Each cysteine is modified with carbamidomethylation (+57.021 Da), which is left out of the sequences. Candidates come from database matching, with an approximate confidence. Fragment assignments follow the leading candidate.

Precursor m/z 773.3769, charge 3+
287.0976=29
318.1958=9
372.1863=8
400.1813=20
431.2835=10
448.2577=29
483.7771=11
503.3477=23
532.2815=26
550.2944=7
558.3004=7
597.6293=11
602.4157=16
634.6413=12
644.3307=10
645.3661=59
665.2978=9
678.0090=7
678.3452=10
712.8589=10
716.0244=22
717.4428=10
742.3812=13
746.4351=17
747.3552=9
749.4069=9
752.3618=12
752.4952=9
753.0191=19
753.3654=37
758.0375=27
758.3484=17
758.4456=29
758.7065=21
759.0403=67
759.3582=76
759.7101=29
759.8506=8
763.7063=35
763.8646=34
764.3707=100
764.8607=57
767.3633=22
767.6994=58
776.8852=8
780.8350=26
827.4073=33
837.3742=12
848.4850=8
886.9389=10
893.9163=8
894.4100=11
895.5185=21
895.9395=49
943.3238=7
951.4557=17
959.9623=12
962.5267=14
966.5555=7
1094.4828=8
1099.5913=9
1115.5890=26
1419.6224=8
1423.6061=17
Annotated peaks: 532.2815 -> y4 | 645.3661 -> y5 | 758.4456 -> y6 | 895.5185 -> y7 | 448.2577 -> y7(2+) | 966.5555 -> y8 | 483.7771 -> y8(2+) | 712.8589 -> y12(2+) | 776.8852 -> y13(2+) | 827.4073 -> y14(2+) | 895.9395 -> y15(2+) | 959.9623 -> y16(2+) | 678.0090 -> y17(3+) | 716.0244 -> y18(3+) | 287.0976 -> b2 | 400.1813 -> b3 | 665.2978 -> b5 | 894.4100 -> b7 | 1094.4828 -> b9 | 1423.6061 -> b12 | 780.8350 -> b13(2+) | 837.3742 -> b14(2+) | 893.9163 -> b15(2+) | 886.9389 -> y15-H2O(2+) | 951.4557 -> y16-NH3(2+) | 372.1863 -> a3 | 767.3633 -> prec-H2O(3+) | 767.6994 -> prec-NH3(3+) | 678.3452 -> y17(3+) isotope
What it could be:
  [+43.0058]-ENLQHTQAEEEAHLLTQQR - very high, 99%
PTMs: carbamylation on the N-terminus
Calculated monoisotopic mass: 2317.1047 Da
Cleavages seen: 13 of 18
Neutral mass: 2317.109 Da
Residues the ladder does not order: A8-E9, T16-R19

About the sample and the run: Derived from Homo sapiens. Sample conditions: strain: BT-474; material: cultured breast cancer cells; extract: full proteome, hydrophilic strong anion exchange fractionation; fraction: 15. Protease for the digest: trypsin. The fragments were produced by HCD.